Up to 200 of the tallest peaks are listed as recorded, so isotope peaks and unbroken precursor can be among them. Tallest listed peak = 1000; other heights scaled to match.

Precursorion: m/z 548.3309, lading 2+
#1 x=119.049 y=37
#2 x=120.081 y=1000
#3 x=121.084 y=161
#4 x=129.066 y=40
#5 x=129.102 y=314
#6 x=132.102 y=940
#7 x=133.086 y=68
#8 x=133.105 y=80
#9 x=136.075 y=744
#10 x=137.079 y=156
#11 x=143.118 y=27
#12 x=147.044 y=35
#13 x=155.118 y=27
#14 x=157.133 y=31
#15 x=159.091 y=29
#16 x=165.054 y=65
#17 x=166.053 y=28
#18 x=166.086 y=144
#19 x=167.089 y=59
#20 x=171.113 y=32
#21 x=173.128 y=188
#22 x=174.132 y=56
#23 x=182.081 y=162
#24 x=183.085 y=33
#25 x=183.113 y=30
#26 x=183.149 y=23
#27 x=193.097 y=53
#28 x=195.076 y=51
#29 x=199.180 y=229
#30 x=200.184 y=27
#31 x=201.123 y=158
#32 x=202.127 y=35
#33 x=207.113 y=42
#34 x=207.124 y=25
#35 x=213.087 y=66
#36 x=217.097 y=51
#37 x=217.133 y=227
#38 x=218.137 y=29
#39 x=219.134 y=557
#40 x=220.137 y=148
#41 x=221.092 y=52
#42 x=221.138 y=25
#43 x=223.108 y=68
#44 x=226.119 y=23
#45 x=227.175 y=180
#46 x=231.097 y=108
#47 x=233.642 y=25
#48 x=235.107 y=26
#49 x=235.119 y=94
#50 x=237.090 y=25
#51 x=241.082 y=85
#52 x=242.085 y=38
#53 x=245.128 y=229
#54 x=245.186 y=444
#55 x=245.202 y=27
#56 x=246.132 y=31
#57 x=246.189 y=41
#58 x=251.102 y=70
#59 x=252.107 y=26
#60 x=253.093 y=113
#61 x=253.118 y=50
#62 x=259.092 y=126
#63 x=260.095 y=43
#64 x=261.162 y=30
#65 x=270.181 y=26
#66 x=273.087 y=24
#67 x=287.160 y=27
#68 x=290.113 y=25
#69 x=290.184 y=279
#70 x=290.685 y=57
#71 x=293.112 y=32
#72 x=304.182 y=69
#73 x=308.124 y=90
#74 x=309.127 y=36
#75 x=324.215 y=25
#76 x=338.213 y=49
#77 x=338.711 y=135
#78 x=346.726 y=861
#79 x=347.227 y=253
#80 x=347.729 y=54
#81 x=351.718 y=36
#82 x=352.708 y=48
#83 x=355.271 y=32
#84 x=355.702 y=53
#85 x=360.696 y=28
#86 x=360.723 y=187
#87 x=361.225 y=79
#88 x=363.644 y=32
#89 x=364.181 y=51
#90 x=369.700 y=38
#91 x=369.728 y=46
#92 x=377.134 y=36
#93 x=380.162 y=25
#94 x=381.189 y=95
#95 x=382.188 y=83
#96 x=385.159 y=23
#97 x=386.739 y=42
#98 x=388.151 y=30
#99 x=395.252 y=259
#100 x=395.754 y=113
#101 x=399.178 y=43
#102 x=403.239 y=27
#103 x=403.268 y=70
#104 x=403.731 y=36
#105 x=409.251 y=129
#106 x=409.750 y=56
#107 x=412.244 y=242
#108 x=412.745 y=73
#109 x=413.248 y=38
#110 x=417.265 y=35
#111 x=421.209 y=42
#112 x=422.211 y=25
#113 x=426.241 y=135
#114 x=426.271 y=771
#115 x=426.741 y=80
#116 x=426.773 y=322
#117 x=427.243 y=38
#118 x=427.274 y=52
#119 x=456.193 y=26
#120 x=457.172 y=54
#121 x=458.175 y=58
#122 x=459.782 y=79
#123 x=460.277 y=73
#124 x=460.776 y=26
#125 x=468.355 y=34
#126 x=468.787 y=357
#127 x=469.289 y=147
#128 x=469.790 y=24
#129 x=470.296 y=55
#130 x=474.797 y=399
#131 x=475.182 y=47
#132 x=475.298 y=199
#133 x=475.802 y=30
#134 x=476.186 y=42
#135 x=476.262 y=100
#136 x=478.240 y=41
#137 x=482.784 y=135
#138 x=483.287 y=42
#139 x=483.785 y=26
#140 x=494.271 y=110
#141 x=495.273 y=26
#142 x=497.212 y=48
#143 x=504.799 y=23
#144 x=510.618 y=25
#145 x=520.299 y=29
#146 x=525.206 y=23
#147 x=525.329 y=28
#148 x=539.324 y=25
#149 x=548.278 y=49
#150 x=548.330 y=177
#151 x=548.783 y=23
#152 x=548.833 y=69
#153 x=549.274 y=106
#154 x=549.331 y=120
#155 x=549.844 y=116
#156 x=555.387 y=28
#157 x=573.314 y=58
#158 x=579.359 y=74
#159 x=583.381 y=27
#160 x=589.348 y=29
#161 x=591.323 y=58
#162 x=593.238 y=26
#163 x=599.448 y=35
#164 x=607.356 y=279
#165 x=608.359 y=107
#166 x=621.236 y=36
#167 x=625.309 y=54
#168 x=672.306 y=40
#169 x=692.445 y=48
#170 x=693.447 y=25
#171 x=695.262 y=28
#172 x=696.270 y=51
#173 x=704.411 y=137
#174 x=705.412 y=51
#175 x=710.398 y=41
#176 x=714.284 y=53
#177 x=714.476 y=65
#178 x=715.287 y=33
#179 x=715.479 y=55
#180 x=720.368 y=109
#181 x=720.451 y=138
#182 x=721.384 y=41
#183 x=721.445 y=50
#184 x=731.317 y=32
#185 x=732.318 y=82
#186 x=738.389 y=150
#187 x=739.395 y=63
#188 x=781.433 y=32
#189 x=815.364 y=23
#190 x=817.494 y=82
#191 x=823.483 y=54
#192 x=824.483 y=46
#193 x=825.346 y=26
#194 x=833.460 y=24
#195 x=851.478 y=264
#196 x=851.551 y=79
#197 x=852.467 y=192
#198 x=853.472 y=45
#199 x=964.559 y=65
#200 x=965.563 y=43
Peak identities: 120.081: imm(F), 121.084: imm(F) M+1, 132.102: y1, 133.105: y1 M+1, 217.133: a2, 218.137: a2 M+1, 227.175: y2-H2O, 245.128: b2, 245.186: y2, 246.132: b2 M+1, 246.189: y2 M+1, 355.271: internal KLL, 360.696: b6-H2O 2+, 364.181: b3-H2O, 369.700: b6 2+, 381.189: internal HDK, 417.265: y7-H2O 2+, 426.241: b7 2+, 426.271: y7 2+, 426.741: b7 2+ M+1, 426.773: y7 2+ M+1, 427.243: b7 2+ M+2, 427.274: y7 2+ M+2, 468.355: internal KLLL, 470.296: internal DKLL, 474.797: y8 2+, 475.298: y8 2+ M+1, 475.802: y8 2+ M+2, 478.240: internal PHDK, 482.784: b8 2+, 483.287: b8 2+ M+1, 483.785: b8 2+ M+2, 494.271: internal HDKL, 495.273: internal HDKL M+1, 497.212: b4, 539.324: precursor-H2O 2+, 548.330: precursor 2+, 548.833: precursor 2+ M+1, 591.323: internal PHDKL, 599.448: y5, 625.309: b5, 704.411: internal PHDKLL, 705.412: internal PHDKLL M+1, 710.398: a6, 714.476: y6, 715.479: y6 M+1, 738.389: b6, 739.395: b6 M+1, 823.483: a7, 824.483: a7 M+1, 833.460: b7-H2O, 851.478: b7, 964.559: b8, 965.563: b8 M+1
Proposed peptide: FPHDKLLLL
Reliability: secure
Modifications: none
Formula: C54H86N12O12
Theoretical neutral mass: 1094.6488 Da
Intensity explained: 39%
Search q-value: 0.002
Organism: Homo sapiens
Measured neutral mass: 1094.647 Da

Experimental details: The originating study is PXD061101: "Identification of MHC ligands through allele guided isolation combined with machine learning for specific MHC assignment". Organism: Homo sapiens. Conditions of this sample: strain: LP-1; material: cell line MHC class I immunopeptides; extract: 35% acetonitrile C18 elution. No enzymatic digestion preceded the measurement of these peptides. For these measurements the instrument was Q Exactive and fragmentation was done by HCD.